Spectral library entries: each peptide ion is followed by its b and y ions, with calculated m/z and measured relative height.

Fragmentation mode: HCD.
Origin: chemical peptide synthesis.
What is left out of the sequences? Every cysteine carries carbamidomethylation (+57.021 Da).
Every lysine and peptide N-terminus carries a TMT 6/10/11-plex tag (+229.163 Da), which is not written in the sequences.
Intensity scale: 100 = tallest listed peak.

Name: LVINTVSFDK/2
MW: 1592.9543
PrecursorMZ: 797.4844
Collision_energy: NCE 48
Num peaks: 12
343.254 100 b1
376.276 37 y1
442.323 46 b2
491.303 5 y2
555.407 11 b3
638.371 3 y3
669.450 10 b4
725.403 6 y4
770.497 4 b5
824.472 2 y5
925.519 1 y6
1039.562 1 y7

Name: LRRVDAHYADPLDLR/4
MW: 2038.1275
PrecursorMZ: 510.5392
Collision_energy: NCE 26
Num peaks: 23
175.119 3 y1
288.203 26 y2
307.187 19 y5(2+)
359.887 6 b7(3+)
364.701 1 y6(2+)
403.230 4 y3
414.242 13 b8(3+)
435.280 7 b5(2+)
437.921 22 b9(3+)
476.263 100 b10(3+)
508.614 7 b11(3+)
514.267 1 y13(3+)
516.314 4 y4
539.328 25 b7(2+)
546.309 1 b12(3+)
584.651 28 b13(3+)
585.799 3 y10(2+)
613.367 38 y5
620.859 3 b8(2+)
656.378 4 b9(2+)
713.891 28 b10(2+)
728.394 10 y6
799.431 4 y7

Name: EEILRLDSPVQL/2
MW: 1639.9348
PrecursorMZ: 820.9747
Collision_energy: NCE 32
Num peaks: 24
132.102 1 y1
260.160 17 y2
359.213 13 b1
456.282 10 y4
488.255 16 b2
492.308 2 b6(2+)
543.314 15 y5
549.821 100 b7(2+)
593.337 21 b8(2+)
601.339 9 b3
641.864 7 b9(2+)
691.398 25 b10(2+)
714.424 6 b4
755.427 60 b11(2+)
771.425 2 y7
870.525 3 b5
927.526 2 y8
983.609 1 b6
1040.610 3 y9
1098.636 12 b7
1153.694 3 y10
1185.668 3 b8
1282.737 4 y11
1381.789 5 b10

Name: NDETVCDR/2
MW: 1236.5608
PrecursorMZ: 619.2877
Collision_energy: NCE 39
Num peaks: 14
175.119 100 y1
290.146 8 y2
344.213 13 b1
450.177 9 y3
459.240 47 b2
549.245 7 y4
588.283 31 b3
650.293 20 y5
689.330 54 b4
779.335 40 y6
788.399 28 b5
894.362 14 y7
948.429 5 b6
1063.456 31 b7

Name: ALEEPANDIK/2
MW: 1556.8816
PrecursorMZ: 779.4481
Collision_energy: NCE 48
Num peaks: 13
301.207 100 b1
376.276 39 y1
414.291 48 b2
489.360 38 y2
543.334 62 b3
604.387 5 y3
672.377 25 b4
718.430 5 y4
769.429 5 b5
789.467 4 y5
840.466 3 b6
886.520 8 y6
1069.536 4 b8

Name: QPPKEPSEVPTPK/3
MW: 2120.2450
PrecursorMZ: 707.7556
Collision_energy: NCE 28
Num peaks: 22
237.168 2 y2(2+)
336.218 6 y4(2+)
358.229 100 b1
376.276 4 y1
455.300 7 b4(2+)
473.328 41 y2
519.821 42 b5(2+)
542.316 2 y8(2+)
568.347 2 b6(2+)
574.376 4 y3
611.863 7 b7(2+)
671.429 53 y4
676.385 48 b8(2+)
725.919 61 b9(2+)
770.497 7 y5
774.445 1 b10(2+)
785.466 2 y10(2+)
824.969 5 b11(2+)
833.993 4 y11(2+)
882.519 61 y12(2+)
899.540 1 y6
1083.625 6 y8

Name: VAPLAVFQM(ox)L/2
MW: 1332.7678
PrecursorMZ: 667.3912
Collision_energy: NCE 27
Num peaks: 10
132.102 6 y1
279.137 46 y2
400.276 11 b2
407.196 12 y3
554.264 19 y4
610.413 7 b4
681.450 46 b5
780.518 100 b6
927.586 32 b7
1055.645 31 b8

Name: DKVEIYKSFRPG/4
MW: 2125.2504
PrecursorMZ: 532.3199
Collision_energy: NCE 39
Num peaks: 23
173.092 95 y2
329.193 7 y3
345.197 56 b1
351.731 28 b2(2+)
401.265 19 b3(2+)
460.779 5 y6(2+)
465.787 100 b4(2+)
476.262 8 y4
521.995 55 b7(3+)
522.329 90 b5(2+)
542.311 17 y7(2+)
551.006 44 b8(3+)
563.294 20 y5
594.694 48 y11(3+)
598.853 39 y8(2+)
600.029 57 b9(3+)
603.860 14 b6(2+)
663.374 25 y9(2+)
712.909 15 y10(2+)
891.538 6 y11(2+)
930.566 3 b4
1083.615 5 y7
1325.741 3 y9

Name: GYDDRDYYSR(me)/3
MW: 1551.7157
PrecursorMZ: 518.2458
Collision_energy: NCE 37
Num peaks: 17
189.135 25 y1
276.167 12 y2
287.192 7 b1
418.709 4 b5(2+)
437.214 40 y6(2+)
439.230 17 y3
450.255 11 b2
476.222 11 b6(2+)
494.728 100 y7(2+)
552.241 1 y8(2+)
557.754 3 b7(2+)
565.282 83 b3
602.293 21 y4
639.285 3 b8(2+)
680.309 15 b4
682.801 3 b9(2+)
717.320 16 y5

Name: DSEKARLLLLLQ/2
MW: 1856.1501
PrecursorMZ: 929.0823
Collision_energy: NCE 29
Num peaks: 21
147.076 8 y1
260.160 7 y2
345.197 14 b1
373.245 1 y3
561.272 5 b3
573.338 7 b6(2+)
629.880 4 b7(2+)
648.950 10 y9(2+)
686.422 12 b8(2+)
713.471 2 y10(2+)
742.964 33 b9(2+)
756.987 90 y11(2+)
799.506 70 b10(2+)
856.048 100 b11(2+)
868.598 4 y7
918.530 3 b4
939.635 4 y8
989.567 2 b5
1296.893 3 y9
1512.968 6 y11
1598.004 2 b10

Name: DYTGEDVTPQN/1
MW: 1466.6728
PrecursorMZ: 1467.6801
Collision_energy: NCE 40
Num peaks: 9
261.119 3 y2
345.197 87 b1
358.172 9 y3
508.260 33 b2
609.308 21 b3
666.330 15 b4
795.372 21 b5
910.399 100 b6
1009.468 5 b7

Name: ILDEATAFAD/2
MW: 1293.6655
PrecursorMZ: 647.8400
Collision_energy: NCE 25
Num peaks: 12
134.045 5 y1
205.082 27 y2
352.150 16 y3
423.187 3 y4
456.338 2 b2
524.235 2 y5
571.365 3 b3
700.408 6 b4
771.445 14 b5
872.493 22 b6
943.530 100 b7
1090.598 20 b8

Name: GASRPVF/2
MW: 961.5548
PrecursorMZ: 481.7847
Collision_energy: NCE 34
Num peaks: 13
166.086 24 y1
265.155 6 y2
287.192 23 b1
301.185 100 b4(2+)
349.711 10 b5(2+)
358.229 24 b2
362.207 27 y3
399.245 69 b6(2+)
445.261 20 b3
518.309 3 y4
601.362 13 b4
605.341 6 y5
676.378 7 y6